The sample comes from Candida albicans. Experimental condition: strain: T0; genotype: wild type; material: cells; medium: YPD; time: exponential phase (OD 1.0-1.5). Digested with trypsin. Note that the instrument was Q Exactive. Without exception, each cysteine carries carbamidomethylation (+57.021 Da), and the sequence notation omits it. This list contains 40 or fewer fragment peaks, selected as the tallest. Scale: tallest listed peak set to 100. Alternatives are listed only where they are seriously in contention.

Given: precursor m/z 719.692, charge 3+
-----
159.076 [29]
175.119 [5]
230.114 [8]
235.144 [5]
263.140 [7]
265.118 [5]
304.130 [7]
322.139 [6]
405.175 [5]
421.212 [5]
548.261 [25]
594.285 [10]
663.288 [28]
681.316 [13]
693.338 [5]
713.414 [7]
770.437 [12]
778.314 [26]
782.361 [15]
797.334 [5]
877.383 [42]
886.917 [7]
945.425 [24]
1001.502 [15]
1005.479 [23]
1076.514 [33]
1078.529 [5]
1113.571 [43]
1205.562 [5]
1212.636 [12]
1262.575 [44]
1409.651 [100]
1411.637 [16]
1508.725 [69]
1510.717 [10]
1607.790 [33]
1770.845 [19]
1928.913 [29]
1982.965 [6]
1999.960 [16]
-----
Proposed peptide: RLMQLAGVEDVYTSSSGSTR
Match probability: 90%
Formula: C89H149N27O33S; Calculated monoisotopic mass: 2156.0532 Da; Backbone bonds with an ion: 8 of 19; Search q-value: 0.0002; Species: Candida albicans
Matched peaks:
-----
159.076 [29] "unassigned"
175.119 [5] "y1"
230.114 [8] "unassigned"
235.144 [5] "unassigned"
263.140 [7] "unassigned"
265.118 [5] "unassigned"
304.130 [7] "unassigned"
322.139 [6] "unassigned"
405.175 [5] "unassigned"
421.212 [5] "unassigned"
548.261 [25] "unassigned"
594.285 [10] "y6"
663.288 [28] "unassigned"
681.316 [13] "y7"
693.338 [5] "unassigned"
713.414 [7] "b6"
770.437 [12] "b7"
778.314 [26] "unassigned"
782.361 [15] "y8"
797.334 [5] "unassigned"
877.383 [42] "unassigned"
886.917 [7] "unassigned"
945.425 [24] "y9"
1001.502 [15] "unassigned"
1005.479 [23] "unassigned"
1076.514 [33] "unassigned"
1078.529 [5] "unassigned"
1113.571 [43] "b10"
1205.562 [5] "unassigned"
1212.636 [12] "b11"
1262.575 [44] "unassigned"
1409.651 [100] "unassigned"
1411.637 [16] "unassigned"
1508.725 [69] "unassigned"
1510.717 [10] "unassigned"
1607.790 [33] "unassigned"
1770.845 [19] "unassigned"
1928.913 [29] "unassigned"
1982.965 [6] "b19"
1999.960 [16] "unassigned"
-----
Looks chimeric with: SAAGTYVVFGEAKVDDMNQR (3+, m/z 720.01): 159.076 [b2] | 230.114 [b3] | 548.261 [y4] | 663.288 [y5] | 778.314 [y6] | 877.383 [y7] | 1005.479 [y8] | 1076.514 [y9] | 1205.562 [y10] | 1262.575 [y11] | 1409.651 [y12] | 1508.725 [y13] | 1607.790 [y14] | 1770.845 [y15] | 1928.913 [y17] | 1999.960 [y18]